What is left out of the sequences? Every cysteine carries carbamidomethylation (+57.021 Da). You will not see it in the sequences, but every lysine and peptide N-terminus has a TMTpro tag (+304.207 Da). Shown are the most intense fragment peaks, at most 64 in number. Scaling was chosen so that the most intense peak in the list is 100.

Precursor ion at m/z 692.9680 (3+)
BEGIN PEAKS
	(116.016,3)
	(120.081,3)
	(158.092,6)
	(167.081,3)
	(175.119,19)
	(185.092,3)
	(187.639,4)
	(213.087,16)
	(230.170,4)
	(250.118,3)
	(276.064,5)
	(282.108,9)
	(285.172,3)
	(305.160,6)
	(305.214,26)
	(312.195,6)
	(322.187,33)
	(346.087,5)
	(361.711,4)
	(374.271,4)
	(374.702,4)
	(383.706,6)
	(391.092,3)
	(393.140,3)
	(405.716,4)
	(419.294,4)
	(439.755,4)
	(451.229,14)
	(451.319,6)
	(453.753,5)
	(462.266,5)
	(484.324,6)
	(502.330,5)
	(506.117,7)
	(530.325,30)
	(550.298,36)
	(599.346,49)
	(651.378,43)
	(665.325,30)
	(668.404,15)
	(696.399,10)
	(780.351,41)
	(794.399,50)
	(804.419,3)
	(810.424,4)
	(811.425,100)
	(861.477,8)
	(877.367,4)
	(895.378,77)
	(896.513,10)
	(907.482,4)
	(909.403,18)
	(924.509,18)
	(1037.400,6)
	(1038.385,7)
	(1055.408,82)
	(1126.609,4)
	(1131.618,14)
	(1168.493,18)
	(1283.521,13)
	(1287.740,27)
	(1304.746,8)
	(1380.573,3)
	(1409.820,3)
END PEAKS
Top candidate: PQS[Phospho]PDLCDDDVEFR (prob. 99%)
Calculated mass: 2075.8832 Da
Backbone bonds with an ion: 12 of 13
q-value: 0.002
Protein match: Septin-4 (Septin4, A0A096MJN4)
Residues: 47-60
Order taken from the database: P1-Q2
Labelled peaks:
imm. F: 120.081
y1-NH3: 158.092
y1: 175.119
int PD-CO: 185.092
int PD: 213.087
int CD: 276.064
y2-NH3: 305.160
intact tag: 305.214
y2: 322.187
int DDD: 346.087
a1: 374.271
int CDD: 391.092
y3: 451.229
a2: 502.330
int CDDD: 506.117
b2: 530.325
y4: 550.298
b3-H3PO4: 599.346
y5: 665.325
b4-H3PO4: 696.399
y6: 780.351
b5-H3PO4: 811.425
y7-H2O: 877.367
y7: 895.378
b5: 909.403
b6-H3PO4: 924.509
y8-H2O: 1037.400
y8-NH3: 1038.385
y8: 1055.408
y9: 1168.493
y10: 1283.521
y11: 1380.573

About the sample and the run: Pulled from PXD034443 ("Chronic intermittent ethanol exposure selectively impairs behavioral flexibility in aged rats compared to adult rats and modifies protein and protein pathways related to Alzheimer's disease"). Sample origin: Rattus norvegicus. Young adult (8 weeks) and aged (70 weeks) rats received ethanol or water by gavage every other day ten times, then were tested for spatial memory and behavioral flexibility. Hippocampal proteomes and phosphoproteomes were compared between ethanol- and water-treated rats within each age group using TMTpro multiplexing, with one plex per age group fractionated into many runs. Sample details: material: hippocampus; time: young adult (8 weeks old at start); extract: phosphopeptide enrichment; tmt mix: ethanol gavage and water gavage rats; fraction: 3. Cleaved with trypsin. Instrument used: Q Exactive HF.